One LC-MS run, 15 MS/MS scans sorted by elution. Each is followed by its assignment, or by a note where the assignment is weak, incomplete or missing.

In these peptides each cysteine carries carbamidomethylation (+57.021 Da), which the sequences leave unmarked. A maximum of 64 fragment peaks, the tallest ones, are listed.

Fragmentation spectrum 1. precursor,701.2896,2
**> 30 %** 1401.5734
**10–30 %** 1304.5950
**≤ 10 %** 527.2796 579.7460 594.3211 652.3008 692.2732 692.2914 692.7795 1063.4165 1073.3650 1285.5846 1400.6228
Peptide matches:
#1 KLSS[Phospho]ETY[Phospho]SQAK [doubtful]
#2 KLSSETY[Phospho]S[Phospho]QAK [doubtful]
#3 KLSSET[Phospho]Y[Phospho]SQAK [doubtful]
#4 KLSS[Phospho]ETYS[Phospho]QAK [doubtful]
The doubt is over which residue is modified.
Peak identities for the leading candidate:
1401.5734 → prec
652.3008 → prec-H3PO4++
692.7795 → prec-NH3++
692.2914 → prec-H2O++
527.2796 → b5-H3PO4
1073.3650 → y8

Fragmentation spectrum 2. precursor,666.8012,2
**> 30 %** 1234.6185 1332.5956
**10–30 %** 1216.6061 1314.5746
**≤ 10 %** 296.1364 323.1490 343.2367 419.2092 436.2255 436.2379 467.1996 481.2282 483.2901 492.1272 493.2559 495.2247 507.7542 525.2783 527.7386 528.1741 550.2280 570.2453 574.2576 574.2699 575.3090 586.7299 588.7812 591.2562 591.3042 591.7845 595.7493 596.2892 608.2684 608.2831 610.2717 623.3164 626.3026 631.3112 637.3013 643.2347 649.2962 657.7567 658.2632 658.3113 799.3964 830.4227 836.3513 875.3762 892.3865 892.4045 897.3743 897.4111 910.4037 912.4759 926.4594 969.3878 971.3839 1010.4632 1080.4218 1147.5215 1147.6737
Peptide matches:
#1 ANHLGDSGGT[Phospho]PVK [leaning]
#2 ANHLGDS[Phospho]GGTPVK [doubtful]
The doubt is over which residue is modified.
Peak identities for the leading candidate:
1332.5956 → prec
897.3743 → y9
799.3964 → y9-H3PO4
343.2367 → y3
1010.4632 → y10
892.4045 → b10-H3PO4
436.2379 → b4
1147.5215 → y11
525.2783 → y11-H3PO4++
574.2699 → y11++
495.2247 → b11-H3PO4++
323.1490 → b3
608.2831 → b6
493.2559 → b5
591.2562 → b6-NH3
419.2092 → b4-NH3

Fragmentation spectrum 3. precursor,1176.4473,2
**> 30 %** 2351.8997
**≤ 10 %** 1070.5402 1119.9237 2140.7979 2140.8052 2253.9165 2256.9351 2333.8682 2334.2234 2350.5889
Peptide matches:
#1 NPEPDS[Phospho]DEHT[Phospho]PVEDEEPKK [tentative]
Peak identities:
2351.8997 → prec
2140.7979 → y17
1070.5402 → y9

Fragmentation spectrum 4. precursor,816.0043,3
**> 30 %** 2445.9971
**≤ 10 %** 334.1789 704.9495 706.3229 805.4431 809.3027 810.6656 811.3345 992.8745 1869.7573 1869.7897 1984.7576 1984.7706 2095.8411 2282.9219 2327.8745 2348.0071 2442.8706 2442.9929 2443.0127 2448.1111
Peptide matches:
#1 HEAPSSPISGQPCGDDQNAS[Phospho]PSK [tentative]
#2 HEAPSSPISGQPCGDDQNASPS[Phospho]K [doubtful]
The doubt is over which residue is modified.
Peak identities for the leading candidate:
2445.9971 → prec
811.3345 → y7
706.3229 → b7

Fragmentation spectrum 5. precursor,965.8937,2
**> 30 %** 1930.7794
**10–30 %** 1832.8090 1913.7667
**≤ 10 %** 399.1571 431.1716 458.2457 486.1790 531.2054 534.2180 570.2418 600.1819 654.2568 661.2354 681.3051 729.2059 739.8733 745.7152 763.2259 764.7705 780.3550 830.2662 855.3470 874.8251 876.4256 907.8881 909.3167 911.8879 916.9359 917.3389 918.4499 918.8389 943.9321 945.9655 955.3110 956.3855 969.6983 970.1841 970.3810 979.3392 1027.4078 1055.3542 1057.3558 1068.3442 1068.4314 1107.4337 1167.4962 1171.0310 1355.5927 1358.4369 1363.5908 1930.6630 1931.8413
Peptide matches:
#1 HCSTY[Phospho]QPTPPLS[Phospho]PASK [tentative]
#2 HCSTY[Phospho]QPTPPLSPAS[Phospho]K [doubtful]
The doubt is over which residue is modified.
Peak identities for the leading candidate:
1930.7794 → prec
876.4256 → y8
1055.3542 → b8
729.2059 → b5
486.1790 → b4

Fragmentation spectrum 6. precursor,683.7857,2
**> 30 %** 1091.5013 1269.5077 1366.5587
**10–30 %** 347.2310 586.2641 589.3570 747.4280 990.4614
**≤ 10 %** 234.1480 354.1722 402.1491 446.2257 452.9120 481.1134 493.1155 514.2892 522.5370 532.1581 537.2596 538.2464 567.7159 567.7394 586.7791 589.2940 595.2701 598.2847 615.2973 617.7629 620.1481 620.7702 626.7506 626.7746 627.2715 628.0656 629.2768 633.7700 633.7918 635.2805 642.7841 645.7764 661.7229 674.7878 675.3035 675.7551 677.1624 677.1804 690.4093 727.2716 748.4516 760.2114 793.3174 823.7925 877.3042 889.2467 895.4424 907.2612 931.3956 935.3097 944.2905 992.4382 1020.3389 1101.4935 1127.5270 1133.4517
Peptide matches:
#1 DCTY[Phospho]GTEIISK [confident]
Molecular formula: C54H88N13O24PS
Calculated mass: 1365.5523 Da
Error: +3.3 ppm
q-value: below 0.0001
Peak identities:
1366.5587 → prec
1091.5013 → y9
747.4280 → y7
347.2310 → y3
990.4614 → y8
589.3570 → y5
674.7878 → prec-H2O++
1020.3389 → b8
907.2612 → b7
620.1481 → b4
234.1480 → y2
760.2114 → b6-H2O
889.2467 → b7-H2O
537.2596 → y9-H2O++
617.7629 → y10-NH3++
677.1624 → b5
690.4093 → y6

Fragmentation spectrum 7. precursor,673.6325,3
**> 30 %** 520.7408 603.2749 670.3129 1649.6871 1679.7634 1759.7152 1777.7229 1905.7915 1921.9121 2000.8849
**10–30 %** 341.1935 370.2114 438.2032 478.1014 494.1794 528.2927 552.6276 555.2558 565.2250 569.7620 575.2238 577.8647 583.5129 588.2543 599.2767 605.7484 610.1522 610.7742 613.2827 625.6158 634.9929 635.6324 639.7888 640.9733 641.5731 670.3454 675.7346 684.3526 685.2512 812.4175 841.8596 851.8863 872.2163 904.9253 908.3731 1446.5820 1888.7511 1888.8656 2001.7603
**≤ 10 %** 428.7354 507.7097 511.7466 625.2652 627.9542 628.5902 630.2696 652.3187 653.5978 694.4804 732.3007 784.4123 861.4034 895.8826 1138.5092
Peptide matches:
#1 IQQWQQS[Phospho]PCIAEEHGK [confident]
Molecular formula: C83H128N25O30PS
Calculated mass: 2017.8717 Da
Error: +2.0 ppm
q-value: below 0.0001
Peak identities:
1759.7152 → y14-H2O
1679.7634 → y14-H3PO4
1649.6871 → y13
1777.7229 → y14
520.7408 → y9++
1905.7915 → y15
670.3129 → y6
1446.5820 → y12-NH3
640.9733 → prec-H3PO4+++
1888.7511 → y15-NH3
341.1935 → y3
684.3526 → b5
599.2767 → y5
370.2114 → b3
908.3731 → b14++
555.2558 → y10-H3PO4++
812.4175 → b6
1138.5092 → b9-H3PO4
732.3007 → y12++
511.7466 → y9-H2O++
784.4123 → a6

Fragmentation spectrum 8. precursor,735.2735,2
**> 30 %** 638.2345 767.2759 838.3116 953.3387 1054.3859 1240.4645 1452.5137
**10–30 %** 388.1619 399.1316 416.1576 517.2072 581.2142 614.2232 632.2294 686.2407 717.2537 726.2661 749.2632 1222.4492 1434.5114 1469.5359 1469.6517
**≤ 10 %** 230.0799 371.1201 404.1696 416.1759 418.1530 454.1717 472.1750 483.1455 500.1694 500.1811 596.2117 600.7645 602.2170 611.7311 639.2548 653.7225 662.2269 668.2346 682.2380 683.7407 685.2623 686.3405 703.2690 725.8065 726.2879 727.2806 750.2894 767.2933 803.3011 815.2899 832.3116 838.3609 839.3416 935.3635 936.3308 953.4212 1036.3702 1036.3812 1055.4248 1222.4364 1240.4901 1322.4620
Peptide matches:
#1 DNWTDAEGYY[Phospho]R [leaning]
#2 DNWTDAEGY[Phospho]YR [doubtful]
The doubt is over which residue is modified.
Peak identities for the leading candidate:
953.3387 → y7
1054.3859 → y8
638.2345 → y4
838.3116 → y6
1240.4645 → y9
767.2759 → y5
416.1576 → b3
1469.5359 → prec
632.2294 → b5
726.2661 → prec-H2O++
614.2232 → b5-H2O
1222.4492 → y9-H2O
749.2632 → y5-H2O
686.2407 → b6-NH3
517.2072 → b4
388.1619 → a3
399.1316 → b3-NH3
581.2142 → y3
418.1530 → y2
832.3116 → b7
1036.3812 → y8-H2O
611.7311 → y9-H2O++
703.2690 → b6
230.0799 → b2
685.2623 → b6-H2O
815.2899 → b7-NH3
936.3308 → y7-NH3
500.1811 → b4-NH3

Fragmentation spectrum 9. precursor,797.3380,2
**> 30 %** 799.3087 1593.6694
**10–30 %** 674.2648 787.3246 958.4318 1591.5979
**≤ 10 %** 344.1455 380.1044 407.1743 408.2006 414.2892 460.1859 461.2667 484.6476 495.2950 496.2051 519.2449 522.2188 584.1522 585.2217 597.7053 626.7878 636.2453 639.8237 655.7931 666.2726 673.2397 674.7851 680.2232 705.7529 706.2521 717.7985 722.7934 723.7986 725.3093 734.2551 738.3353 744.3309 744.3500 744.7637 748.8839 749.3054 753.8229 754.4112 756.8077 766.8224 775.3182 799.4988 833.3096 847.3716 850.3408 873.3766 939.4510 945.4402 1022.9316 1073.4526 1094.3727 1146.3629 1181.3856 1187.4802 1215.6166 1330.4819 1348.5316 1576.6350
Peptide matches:
#1 FVCNDDVY[Phospho]SGPLK [fairly confident]
#2 FVCNDDVYS[Phospho]GPLK [doubtful]
The doubt is over which residue is modified.
Molecular formula: C67H101N16O25PS
Calculated mass: 1592.6582 Da
Error: +2.0 ppm
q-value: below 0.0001
Peak identities for the leading candidate:
1593.6694 → prec
674.2648 → y11++
958.4318 → y8
744.3309 → y6
636.2453 → b5
1187.4802 → y10
1073.4526 → y9
723.7986 → y12++
850.3408 → b7
833.3096 → b7-NH3
407.1743 → b3
734.2551 → b6-NH3
1330.4819 → y11-NH3

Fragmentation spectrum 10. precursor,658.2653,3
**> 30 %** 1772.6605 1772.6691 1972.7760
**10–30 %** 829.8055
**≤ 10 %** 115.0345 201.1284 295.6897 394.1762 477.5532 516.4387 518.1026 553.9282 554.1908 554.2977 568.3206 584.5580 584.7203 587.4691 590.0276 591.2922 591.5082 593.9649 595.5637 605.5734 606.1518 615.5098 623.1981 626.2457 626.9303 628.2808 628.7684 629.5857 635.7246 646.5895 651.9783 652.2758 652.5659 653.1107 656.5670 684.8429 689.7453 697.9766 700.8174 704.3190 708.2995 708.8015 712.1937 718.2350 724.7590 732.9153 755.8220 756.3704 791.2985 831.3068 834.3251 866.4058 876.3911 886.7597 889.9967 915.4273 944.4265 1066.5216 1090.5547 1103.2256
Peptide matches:
#1 SLNY[Phospho]CGHIY[Phospho]TPISCK [leaning]
#2 SLNY[Phospho]CGHIYT[Phospho]PISCK [doubtful]
The doubt is over which residue is modified.
Peak identities for the leading candidate:
1972.7760 → prec
1772.6605 → y13
829.8055 → y12++
724.7590 → b11-H2O++
708.8015 → y11++ isotope
708.2995 → y11++
628.2808 → y10++
718.2350 → b5
394.1762 → y3

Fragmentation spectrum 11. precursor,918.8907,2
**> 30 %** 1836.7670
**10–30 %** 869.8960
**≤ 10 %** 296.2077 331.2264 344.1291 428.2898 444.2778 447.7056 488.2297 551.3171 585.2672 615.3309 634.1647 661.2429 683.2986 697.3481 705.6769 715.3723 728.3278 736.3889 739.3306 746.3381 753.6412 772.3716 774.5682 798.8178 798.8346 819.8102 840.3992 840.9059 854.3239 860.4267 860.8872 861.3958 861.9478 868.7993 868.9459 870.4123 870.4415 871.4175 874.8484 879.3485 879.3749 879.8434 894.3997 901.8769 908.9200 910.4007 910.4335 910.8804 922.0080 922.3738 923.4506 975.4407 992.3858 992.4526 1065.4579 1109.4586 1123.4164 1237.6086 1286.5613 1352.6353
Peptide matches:
#1 LQLEETMPS[Phospho]PY[Phospho]GRR [fairly confident]
Molecular formula: C72H119N21O29P2S
Calculated mass: 1835.7679 Da
Error: -0.5 ppm
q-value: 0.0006
Peak identities:
869.8960 → prec-H3PO4++
992.3858 → y7
910.4007 → prec-NH3++
331.2264 → y2
697.3481 → b6-NH3
1109.4586 → b9
447.7056 → y7-H3PO4++
894.3997 → y7-H3PO4
1123.4164 → y8
728.3278 → y5

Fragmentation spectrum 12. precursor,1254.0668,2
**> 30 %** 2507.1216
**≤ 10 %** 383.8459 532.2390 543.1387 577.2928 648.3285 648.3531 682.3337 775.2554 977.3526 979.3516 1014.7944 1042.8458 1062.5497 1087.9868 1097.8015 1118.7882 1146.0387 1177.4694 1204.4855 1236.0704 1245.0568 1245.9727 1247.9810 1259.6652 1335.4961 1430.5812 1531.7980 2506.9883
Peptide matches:
#1 ESVTDY[Phospho]TTPSSSLPNTVATNNTK [fairly confident]
Molecular formula: C101H164N27O45P
Calculated mass: 2506.1112 Da
Error: +3.1 ppm
Peak identities:
2507.1216 → prec
1245.0568 → prec-H2O++
977.3526 → b8
1259.6652 → y12
577.2928 → y5
1087.9868 → y20-NH3++
1146.0387 → y21++
648.3285 → y6
775.2554 → b6
1335.4961 → b12
1430.5812 → b13-H2O

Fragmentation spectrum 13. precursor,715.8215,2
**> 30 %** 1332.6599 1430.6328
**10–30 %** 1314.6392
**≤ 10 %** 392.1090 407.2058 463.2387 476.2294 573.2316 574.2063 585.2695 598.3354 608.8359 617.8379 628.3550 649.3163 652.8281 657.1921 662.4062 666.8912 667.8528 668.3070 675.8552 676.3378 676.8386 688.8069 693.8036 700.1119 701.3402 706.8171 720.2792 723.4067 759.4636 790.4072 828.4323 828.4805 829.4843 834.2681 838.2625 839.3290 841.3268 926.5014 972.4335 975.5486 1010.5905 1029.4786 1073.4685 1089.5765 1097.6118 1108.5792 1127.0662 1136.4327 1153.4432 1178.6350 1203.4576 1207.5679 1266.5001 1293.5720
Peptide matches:
#1 HSS[Phospho]IS[Phospho]PSTLTLK [tentative]
#2 HS[Phospho]SIS[Phospho]PSTLTLK [doubtful]
The doubt is over which residue is modified.
Peak identities for the leading candidate:
1430.6328 → prec
759.4636 → y7
574.2063 → b5-H3PO4
1153.4432 → b10-H2O
706.8171 → prec-H2O++
1108.5792 → y10-H3PO4
828.4805 → y8-H3PO4
1073.4685 → b10-H3PO4
1293.5720 → y11
407.2058 → b4-H3PO4
972.4335 → b9-H3PO4
662.4062 → y6
838.2625 → b7-H2O
1266.5001 → b11-H2O

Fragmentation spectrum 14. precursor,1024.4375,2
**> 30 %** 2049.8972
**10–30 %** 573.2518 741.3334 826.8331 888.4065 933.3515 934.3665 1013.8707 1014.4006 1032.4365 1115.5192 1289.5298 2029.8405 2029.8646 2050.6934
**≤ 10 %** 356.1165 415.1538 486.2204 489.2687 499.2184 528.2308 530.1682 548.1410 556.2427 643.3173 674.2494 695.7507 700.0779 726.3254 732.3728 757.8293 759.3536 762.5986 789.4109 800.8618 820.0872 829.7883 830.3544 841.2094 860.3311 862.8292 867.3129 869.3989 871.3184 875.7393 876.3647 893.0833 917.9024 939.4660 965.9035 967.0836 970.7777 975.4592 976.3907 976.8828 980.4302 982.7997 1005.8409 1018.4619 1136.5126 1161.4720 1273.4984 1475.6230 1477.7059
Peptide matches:
#1 SQDLESVQEVGGSY[Phospho]WQR [fairly confident]
#2 SQDLESVQEVGGS[Phospho]YWQR [doubtful]
The doubt is over which residue is modified.
Molecular formula: C84H127N24O34P
Calculated mass: 2046.8684 Da
Error: -3.9 ppm
Peak identities for the leading candidate:
573.2518 → b5
933.3515 → y7
741.3334 → b7-H2O
1115.5192 → b10
1032.4365 → y8
1289.5298 → y10
759.3536 → b7
1161.4720 → y9
486.2204 → int QDLE
869.3989 → b8-H2O
975.4592 → prec-H3PO4++
1475.6230 → y12

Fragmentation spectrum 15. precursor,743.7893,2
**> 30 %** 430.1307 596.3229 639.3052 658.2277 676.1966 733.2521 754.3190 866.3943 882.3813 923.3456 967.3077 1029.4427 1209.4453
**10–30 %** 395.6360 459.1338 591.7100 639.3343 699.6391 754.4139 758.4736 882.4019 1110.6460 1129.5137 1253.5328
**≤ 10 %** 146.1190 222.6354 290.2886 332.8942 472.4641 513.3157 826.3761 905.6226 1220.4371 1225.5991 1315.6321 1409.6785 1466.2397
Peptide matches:
#1 Y[Phospho]DVFQDFESEK [fairly confident]
Molecular formula: C64H88N13O26P
Calculated mass: 1485.5701 Da
Error: -4.1 ppm
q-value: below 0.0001
Peak identities:
882.3813 → y7
430.1307 → a3
1029.4427 → y8
733.2521 → b5
754.3190 → y6

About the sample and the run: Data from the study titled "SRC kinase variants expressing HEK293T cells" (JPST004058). Sample origin: Homo sapiens. Conditions of this sample: strain: HEK293T; material: cell lysate; extract: TiO2 phosphopeptide enrichment. Digestion was done with trypsin.